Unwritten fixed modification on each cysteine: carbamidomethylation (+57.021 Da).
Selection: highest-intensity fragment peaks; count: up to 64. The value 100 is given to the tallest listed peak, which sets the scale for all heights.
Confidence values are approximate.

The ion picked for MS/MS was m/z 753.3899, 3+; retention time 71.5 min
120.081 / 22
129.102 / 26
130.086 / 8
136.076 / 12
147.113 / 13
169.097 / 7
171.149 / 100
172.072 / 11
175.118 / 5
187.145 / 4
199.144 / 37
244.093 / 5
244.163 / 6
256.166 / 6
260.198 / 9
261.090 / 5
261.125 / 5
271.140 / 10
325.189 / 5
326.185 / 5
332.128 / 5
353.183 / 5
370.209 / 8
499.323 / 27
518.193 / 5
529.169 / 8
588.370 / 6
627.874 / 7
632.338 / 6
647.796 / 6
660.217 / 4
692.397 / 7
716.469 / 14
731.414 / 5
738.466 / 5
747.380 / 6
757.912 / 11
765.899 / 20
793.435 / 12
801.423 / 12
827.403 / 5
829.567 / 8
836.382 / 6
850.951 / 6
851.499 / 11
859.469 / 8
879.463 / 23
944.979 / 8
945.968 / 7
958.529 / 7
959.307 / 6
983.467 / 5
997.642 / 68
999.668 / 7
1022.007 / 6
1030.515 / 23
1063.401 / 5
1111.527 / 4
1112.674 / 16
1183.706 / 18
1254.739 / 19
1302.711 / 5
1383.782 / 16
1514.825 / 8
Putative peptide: VVGNMGDAMEAADPAIKNTLLK, probability 0.99
Error: +1.4 ppm; Explained intensity: 72%; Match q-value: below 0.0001; Measured neutral mass: 2257.148 Da; Residues whose order the peaks leave open: P14-I16, N18-T19
Peak assignments:
ion	m/z
y1 +K	147.113
y2 +L	260.198
y3^2 +L	187.145
y5 +NT	588.370
y6 +K	716.469
y9 +PAI	997.642
y9^2	499.323
y10 +D	1112.674
y11 +A	1183.706
y12 +A	1254.739
y12^2	627.874
y13 +E	1383.782
y13^2	692.397
y14 +M	1514.825
y14^2	757.912
y15^2 +A	793.435
y16^2 +D	850.951
y17^2 +G	879.463
y18^2 +M	944.979
y20^2 +GN	1030.515
b2 +VV	199.144
b3 +G	256.166
b4 +N	370.209
y1-H2O	129.102
y1-NH3	130.086
y20-NH3^2	1022.007
b4-NH3	353.183
a2	171.149
p-H2O^3	747.380
internal PA	169.097
internal GN	172.072
internal GDA	244.093
internal ME	261.090
internal VGN	271.140
internal AME	332.128

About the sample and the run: Species of origin: Dicentrarchus labrax. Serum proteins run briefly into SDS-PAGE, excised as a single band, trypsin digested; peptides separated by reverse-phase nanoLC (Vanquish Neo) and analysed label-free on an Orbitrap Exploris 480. Conditions of this sample: material: blood serum. Protease for the digest: trypsin. The instrument was Orbitrap Exploris 480.